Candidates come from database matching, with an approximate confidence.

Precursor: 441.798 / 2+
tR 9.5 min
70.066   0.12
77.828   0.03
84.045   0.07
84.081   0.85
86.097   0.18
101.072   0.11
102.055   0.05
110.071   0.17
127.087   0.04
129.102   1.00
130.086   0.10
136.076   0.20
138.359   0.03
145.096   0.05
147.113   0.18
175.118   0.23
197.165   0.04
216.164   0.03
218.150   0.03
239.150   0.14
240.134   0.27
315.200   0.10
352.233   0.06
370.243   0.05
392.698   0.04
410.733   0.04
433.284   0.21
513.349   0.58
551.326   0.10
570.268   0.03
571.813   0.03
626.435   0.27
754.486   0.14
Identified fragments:
175.12: y1+ +R
513.35: y4+ +PLK
626.44: y5+ +I
754.49: y6+ +Q
370.24: b3+ +KQI
239.15: b2-H2O+
240.13: b2-NH3+
352.23: b3-H2O+
433.28: precursor-NH3++
70.07: immonium P
84.05: immonium Q-NH3
84.08: immonium K-NH3
86.10: immonium L/I
101.07: immonium Q
Likeliest peptide: KQIPLKR [near certain, 98%]
Share of listed intensity explained: 58%

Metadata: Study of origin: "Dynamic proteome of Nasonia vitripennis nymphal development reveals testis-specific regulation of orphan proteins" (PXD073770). The origin of the sample is Nasonia vitripennis. The proteins had been digested by trypsin. Instrument: Q Exactive HF.